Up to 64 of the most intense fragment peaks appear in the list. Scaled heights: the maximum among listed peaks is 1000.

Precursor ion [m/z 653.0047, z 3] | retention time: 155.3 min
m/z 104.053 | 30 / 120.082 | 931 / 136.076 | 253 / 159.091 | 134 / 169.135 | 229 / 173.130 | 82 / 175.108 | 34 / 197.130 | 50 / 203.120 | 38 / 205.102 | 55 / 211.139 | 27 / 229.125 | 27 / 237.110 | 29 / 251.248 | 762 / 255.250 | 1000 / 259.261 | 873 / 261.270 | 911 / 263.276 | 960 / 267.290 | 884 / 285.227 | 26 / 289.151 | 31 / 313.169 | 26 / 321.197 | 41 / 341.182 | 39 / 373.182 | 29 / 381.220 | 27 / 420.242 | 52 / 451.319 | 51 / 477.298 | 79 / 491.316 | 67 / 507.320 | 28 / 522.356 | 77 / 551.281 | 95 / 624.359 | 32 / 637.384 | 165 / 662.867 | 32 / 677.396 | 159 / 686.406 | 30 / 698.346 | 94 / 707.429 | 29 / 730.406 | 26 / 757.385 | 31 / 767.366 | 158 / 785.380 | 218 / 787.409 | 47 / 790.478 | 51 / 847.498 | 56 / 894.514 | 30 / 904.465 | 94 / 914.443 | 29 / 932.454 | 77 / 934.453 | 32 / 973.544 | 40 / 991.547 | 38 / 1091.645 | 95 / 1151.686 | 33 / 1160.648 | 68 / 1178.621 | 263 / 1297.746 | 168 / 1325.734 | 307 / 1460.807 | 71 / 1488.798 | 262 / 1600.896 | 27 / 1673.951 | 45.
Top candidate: (+304.21)-DMFSFMGSLDAK(+304.21)
Estimated confidence: secure
Chemical formula: C75[13C]14H139N15[15N]4O25S2
Theoretical neutral mass: 1955.9982 Da
Mass error: -3.0 ppm
Intensity explained: 19%
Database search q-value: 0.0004
Peak assignments: 104.053 [imm M], 120.082 [imm F], 420.242 [b1], 451.319 [y1], 522.356 [y2], 551.281 [b2], 637.384 [y3], 698.346 [b3], 757.385 [a4], 767.366 [b4-H2O], 785.380 [b4], 894.514 [y6], 914.443 [b5-H2O], 932.454 [b5]

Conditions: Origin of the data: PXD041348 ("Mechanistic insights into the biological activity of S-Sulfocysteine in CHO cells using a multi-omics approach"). The sample derives from Cricetulus griseus. Proteolytic enzyme: trypsin. The spectra were recorded on timsTOF Pro.